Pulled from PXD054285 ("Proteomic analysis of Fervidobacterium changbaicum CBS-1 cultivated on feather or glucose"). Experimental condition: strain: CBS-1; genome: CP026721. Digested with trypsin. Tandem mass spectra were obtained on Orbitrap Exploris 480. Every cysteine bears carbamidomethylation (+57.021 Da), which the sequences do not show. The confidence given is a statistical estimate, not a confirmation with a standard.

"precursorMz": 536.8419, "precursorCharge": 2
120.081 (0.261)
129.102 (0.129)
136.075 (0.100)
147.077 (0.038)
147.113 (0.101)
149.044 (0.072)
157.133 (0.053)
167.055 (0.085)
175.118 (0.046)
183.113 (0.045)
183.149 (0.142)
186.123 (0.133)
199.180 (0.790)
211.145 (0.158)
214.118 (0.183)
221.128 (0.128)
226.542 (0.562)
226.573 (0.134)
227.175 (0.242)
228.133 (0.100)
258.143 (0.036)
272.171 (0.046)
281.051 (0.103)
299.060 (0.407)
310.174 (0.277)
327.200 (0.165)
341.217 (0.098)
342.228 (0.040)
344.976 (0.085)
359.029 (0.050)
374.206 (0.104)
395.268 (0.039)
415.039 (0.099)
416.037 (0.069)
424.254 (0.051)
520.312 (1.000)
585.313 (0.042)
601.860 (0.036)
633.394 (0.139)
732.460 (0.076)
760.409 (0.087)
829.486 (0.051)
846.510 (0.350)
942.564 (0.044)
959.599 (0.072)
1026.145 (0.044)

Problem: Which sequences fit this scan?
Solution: ILNVIPIYK, almost certain, 99%

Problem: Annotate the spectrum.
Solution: 129.102 y1-H2O; 136.075 imm(Y); 147.113 y1; 183.149 internal IP-CO; 186.123 internal NV-CO; 199.180 a2; 211.145 internal IP; 214.118 internal NV; 227.175 b2; 228.133 internal LN; 310.174 y2; 327.200 internal LNV; 341.217 b3; 374.206 internal PIY; 424.254 internal NVIP; 520.312 y4; 633.394 y5; 732.460 y6; 829.486 y7-NH3; 846.510 y7; 942.564 y8-NH3; 959.599 y8

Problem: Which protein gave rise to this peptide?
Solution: ABC transporter permease (CBS1_06585, A0ABX5QVK0), residues 311 to 319.

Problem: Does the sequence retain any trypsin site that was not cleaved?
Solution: Count: 0.